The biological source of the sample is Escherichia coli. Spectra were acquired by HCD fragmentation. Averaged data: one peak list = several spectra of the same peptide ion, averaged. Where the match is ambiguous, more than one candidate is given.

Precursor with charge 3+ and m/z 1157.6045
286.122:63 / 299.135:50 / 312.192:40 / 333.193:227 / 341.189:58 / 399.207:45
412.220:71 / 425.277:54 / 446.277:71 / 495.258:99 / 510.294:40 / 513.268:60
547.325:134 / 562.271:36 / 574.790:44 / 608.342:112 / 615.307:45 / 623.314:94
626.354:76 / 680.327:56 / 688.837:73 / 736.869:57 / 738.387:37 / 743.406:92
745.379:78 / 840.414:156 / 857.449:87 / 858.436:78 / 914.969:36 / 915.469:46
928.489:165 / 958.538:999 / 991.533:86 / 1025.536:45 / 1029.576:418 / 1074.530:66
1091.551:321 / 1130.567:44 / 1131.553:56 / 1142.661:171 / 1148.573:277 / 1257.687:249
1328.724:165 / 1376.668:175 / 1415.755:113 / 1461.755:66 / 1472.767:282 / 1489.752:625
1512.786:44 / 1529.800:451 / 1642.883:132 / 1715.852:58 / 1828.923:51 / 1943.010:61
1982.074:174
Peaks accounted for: 333.19: y2 +WK, 446.28: y3 +I, 547.33: y4 +T, 958.54: y8, 1029.58: y9 +A, 1142.66: y10 +L, 1257.69: y11 +D, 1328.72: y12 +A, 1415.76: y13 +S, 1472.77: y14 +G, 1529.80: y15 +G, 1642.88: y16 +L, 1982.07: y19 +PEL, 991.53: y19 2+, 743.41: b7, 857.45: b8 +N, 928.49: b9 +A, 1091.55: b10 +Y, 1148.57: b11 +G, 574.79: b11 2+, 623.31: b12 2+ +P, 1376.67: b13 +M, 688.84: b13 2+, 1489.75: b14 +L, 745.38: b14 2+, 1715.85: b16 +PE, 1828.92: b17 +L, 914.97: b17 2+, 1512.79: y15-NH3, 1074.53: b10-NH3, 1130.57: b11-H2O, 1131.55: b11-NH3, 680.33: b13-NH3 2+, 1461.76: a14, 286.12: int. GPM, 299.14: int. PSN, 399.21: int. GPML, 412.22: int. PSNL, 510.29: int. PELLG, 513.27: int. PSNLT, 626.35: int. PSNLTI, 915.47: b17 2+ iso1
Candidate: KASQNTLNAYGPMLPELLGGSADLAPSNLTIWK
Chance of being right: 0.99
Elemental formula: C155H248N40O48S; Bond coverage: 21 of 32; Source protein: Transketolase 2 (tktB, P33570); Taxon: Escherichia coli; Residues whose order the peaks leave open: K1-L7, P15-E16, P26-L29, W32-K33